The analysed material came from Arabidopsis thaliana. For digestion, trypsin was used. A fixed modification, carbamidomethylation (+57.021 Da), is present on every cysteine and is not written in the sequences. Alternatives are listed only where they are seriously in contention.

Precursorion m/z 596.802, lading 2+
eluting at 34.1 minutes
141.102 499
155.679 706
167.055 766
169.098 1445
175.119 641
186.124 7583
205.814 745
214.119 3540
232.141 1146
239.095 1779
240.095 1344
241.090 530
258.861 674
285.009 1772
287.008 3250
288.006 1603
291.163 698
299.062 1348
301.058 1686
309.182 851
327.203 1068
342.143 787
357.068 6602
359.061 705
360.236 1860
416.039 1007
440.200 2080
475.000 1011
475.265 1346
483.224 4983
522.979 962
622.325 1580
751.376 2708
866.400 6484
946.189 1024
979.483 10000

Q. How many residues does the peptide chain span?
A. A total of 10 residues.

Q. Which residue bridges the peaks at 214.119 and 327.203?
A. Peak-to-peak difference 113.084; matches leucine or isoleucine (L/I), residue mass 113.084.

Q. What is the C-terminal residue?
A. K (lysine).

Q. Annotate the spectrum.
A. y(3) +GRK at 360.236; y(4) +D at 475.265; y(5) +F at 622.325; y(6) +E at 751.376; y(7) +D at 866.400; y(8) +I at 979.483; b(2) +NV at 214.119; b(3) +I at 327.203; a(2) at 186.124

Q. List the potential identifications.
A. NVIDEFDGRK (confidence 99%)

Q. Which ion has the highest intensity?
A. m/z 979.483: y(8), the last 8 residues (IDEFDGRK), charge 1+.

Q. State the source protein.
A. Uncharacterized protein (MGO3.1, Q9LVH1), residues 87 to 96; number of other genes with the same peptide: 2.

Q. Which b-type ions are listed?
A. b2 and b3.

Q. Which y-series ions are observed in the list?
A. y3, y4, y5, y6, y7 and y8.